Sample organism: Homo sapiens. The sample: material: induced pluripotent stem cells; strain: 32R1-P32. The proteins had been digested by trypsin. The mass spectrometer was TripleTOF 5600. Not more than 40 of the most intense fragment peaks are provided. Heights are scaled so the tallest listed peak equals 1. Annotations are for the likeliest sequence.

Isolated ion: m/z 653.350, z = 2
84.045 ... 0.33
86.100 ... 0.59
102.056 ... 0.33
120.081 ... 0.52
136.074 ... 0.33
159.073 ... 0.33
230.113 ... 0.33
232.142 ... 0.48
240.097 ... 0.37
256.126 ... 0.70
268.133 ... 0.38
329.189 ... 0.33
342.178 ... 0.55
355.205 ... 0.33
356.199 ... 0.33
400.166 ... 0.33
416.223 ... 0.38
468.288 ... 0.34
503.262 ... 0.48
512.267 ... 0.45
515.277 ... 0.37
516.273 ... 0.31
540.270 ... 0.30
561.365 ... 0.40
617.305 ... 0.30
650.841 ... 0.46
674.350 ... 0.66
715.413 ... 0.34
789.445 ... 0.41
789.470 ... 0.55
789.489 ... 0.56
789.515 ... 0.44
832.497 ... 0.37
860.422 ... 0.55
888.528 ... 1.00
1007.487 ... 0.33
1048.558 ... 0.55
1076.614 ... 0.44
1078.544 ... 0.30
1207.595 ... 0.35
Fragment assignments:
E-H2O immonium: 84.045
E immonium: 102.056
b3: 230.113
b5-H2O: 400.166
y5: 561.365
y7: 789.470
y8: 888.528
y10: 1076.614
Peptide candidates: {"TGAGMVEVTSLLK": "90%"}
PTMs: none; Chemical formula: C56H100N14O19S; Matched intensity: 22%; Bonds covered: 4 of 12; Precursor neutral mass: 1304.685 Da; Stretches of unproven order: T1-A3, G4-M5, E7-V8, T9-K13